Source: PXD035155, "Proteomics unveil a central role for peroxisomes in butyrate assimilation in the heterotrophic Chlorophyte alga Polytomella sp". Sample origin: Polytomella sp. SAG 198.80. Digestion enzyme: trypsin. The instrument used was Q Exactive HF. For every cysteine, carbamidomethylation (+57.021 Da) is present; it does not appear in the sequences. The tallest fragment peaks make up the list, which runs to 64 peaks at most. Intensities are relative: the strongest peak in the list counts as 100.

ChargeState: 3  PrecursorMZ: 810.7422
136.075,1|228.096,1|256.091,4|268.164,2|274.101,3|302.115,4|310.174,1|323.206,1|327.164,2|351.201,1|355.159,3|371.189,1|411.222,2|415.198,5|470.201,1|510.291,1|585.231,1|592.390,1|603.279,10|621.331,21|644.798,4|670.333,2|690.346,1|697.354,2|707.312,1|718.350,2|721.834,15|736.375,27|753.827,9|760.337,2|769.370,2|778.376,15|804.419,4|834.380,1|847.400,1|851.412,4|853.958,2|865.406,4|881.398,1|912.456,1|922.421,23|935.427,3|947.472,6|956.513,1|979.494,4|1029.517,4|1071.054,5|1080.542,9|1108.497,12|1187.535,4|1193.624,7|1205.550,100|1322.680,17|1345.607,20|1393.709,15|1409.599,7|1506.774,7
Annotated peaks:
310.174 y2 +YK
411.222 y3 +T
510.291 y4 +V
736.375 y6 +PE
851.412 y7 +D
979.494 y8 +K
1080.542 y9 +T
1193.624 y10 +L
1322.680 y11 +E
1393.709 y12 +A
697.354 y12²⁺
1506.774 y13 +L
804.419 y14²⁺ +T
853.958 y15²⁺ +V
1029.517 y18²⁺ +YST
274.101 b3 +DGT
621.331 y5-H2O
834.380 y7-NH3
256.091 b3-H2O
355.159 b4-H2O
136.075 imm. Y
Match: DGTVYSTVTLAELTKDPEVTYK
ID confidence: 0.99
PTMs: none | Formula: C108H172N24O39 | Monoisotopic mass: 2429.2214 Da | Mass error: -6.8 ppm | Intensity explained: 34% | Bonds covered: 15 of 21 | Protein match: 4-hydroxy-3-methylbut-2-en-1-yl diphosphate synthase (ferredoxin), chloroplastic (PPAR00522_LOCUS323, A0A7S0ULX5) | Protein positions: 366-387 | Stretches of unproven order: D1-T3, Y5-T7, P17-E18, Y21-K22